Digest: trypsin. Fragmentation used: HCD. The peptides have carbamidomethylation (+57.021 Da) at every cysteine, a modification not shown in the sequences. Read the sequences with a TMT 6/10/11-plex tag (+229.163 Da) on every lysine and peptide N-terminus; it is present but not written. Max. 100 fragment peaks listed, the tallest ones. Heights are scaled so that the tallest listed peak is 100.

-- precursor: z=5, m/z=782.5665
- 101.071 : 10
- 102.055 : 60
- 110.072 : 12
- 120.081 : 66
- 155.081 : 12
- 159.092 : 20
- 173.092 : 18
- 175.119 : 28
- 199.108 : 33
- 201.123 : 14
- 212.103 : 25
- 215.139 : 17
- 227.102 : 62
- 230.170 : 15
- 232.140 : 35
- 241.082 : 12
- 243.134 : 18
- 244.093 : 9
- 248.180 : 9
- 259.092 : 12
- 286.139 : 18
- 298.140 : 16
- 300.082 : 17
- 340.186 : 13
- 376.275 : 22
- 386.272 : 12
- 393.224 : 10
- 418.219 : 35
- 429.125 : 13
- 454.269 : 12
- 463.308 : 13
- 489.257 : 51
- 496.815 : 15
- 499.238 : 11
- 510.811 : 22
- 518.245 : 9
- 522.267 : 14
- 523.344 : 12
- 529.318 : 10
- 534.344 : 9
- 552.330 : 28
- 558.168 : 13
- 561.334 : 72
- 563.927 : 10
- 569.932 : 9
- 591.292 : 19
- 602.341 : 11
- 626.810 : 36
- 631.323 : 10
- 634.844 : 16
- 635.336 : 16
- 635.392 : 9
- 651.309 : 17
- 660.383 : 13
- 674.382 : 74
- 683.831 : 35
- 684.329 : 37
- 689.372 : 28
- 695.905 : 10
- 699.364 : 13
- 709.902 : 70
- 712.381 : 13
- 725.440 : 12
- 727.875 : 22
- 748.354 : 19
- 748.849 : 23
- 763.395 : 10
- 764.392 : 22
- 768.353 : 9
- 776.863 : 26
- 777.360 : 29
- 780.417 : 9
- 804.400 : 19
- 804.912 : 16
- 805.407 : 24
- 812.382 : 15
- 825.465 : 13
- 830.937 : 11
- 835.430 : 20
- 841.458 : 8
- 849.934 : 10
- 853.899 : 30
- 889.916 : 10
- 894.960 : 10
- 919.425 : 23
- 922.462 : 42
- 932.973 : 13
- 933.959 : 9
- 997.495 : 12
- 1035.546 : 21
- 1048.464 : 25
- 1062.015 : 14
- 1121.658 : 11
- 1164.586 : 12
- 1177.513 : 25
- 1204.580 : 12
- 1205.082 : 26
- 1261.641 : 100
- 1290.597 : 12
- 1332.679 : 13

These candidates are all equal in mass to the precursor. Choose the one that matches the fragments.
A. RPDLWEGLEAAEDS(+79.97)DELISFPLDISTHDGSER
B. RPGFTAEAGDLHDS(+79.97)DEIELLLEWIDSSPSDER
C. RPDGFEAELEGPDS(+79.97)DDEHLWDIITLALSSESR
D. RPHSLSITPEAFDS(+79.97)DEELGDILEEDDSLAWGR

D, which is RPHSLSITPEAFDS(+79.97)DEELGDILEEDDSLAWGR. Matched b and y ions stand at 2 for A, 2 for B, 3 for C and 18 for D.

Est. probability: 99%
Ion assignments: y1 at 175.119 | y2 at 232.140 | y3 at 418.219 | y4 at 489.257 | y5 at 602.341 | y6 at 689.372 | y7 at 804.400 | y8 at 919.425 | y9 at 1048.464 | y10 at 1177.513 | y11 at 1290.597 | b1 at 386.272 | b6²⁺ at 454.269 | b7²⁺ at 510.811 | b8 at 1121.658 | b8²⁺ at 561.334 | b10²⁺ at 674.382 | b11²⁺ at 709.902 | b8-H2O²⁺ at 552.330 | b15-H3PO4²⁺ at 932.973 | b16-H3PO4²⁺ at 997.495 | b17-H3PO4²⁺ at 1062.015 | b20-H3PO4²⁺ at 1204.580 | int LGD at 286.139 | int PEA at 298.140 | int PHSLS at 522.267 | immonium E at 102.055 | immonium H at 110.072 | immonium F at 120.081 | immonium W at 159.092 | whole tag at 230.170 | b20-H3PO4²⁺ isotope at 1205.082